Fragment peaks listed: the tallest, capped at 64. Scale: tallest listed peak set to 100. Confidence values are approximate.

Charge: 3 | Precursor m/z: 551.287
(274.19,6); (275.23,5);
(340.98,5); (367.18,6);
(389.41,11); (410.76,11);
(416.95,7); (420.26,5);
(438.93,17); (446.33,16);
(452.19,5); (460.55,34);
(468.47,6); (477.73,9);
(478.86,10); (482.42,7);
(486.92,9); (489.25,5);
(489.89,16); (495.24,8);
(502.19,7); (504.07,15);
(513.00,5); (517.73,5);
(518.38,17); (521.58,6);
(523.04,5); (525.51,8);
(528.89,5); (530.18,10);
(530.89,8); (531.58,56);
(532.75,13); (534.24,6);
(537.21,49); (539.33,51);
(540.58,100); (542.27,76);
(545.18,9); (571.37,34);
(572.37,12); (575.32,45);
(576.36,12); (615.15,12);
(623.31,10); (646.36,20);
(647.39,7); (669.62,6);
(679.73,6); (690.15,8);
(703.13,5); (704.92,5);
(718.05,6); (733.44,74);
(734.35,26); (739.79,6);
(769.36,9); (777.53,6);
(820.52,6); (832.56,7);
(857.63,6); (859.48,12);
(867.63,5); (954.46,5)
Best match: (+43.01)-VKHPSEVVSAGDEVR
Probability correct: 60%
Explained peaks:
ion	m/z
y2	274.19
y4	518.38
y5	575.32
y6	646.36
y7	733.44
y8	832.56
y8^2	416.95
b7	820.52
b7^2	410.76
b10^2	539.33
b8^2 or b13^3	460.55
b9^2 or y14^3	504.07
y5 M+1	576.36
y6 M+1	647.39
y7 M+1	734.35

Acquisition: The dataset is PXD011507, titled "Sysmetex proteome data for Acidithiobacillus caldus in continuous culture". Taxonomy: Acidithiobacillus caldus. Acetone-precipitated proteins dissolved in urea/thiourea, reduced with DTT, alkylated with iodoacetamide, digested with LysC then trypsin, desalted on STAGE tips; nano-LC with a 180 min gradient, Orbitrap MS/MS, positive mode, data-dependent acquisition. Recorded for this sample: strain: DSM 8584; genome: GCF_000175575.2; setting: axenic continuous culture, 38 °C; medium: Mackintosh basal salt medium with 5 mM potassium tetrathionate, pH 2.0. Proteins were proteolysed with trypsin. Instrument: LTQ Orbitrap Elite, CID. Fragments were measured at unit resolution, so match them within 0.5 m/z.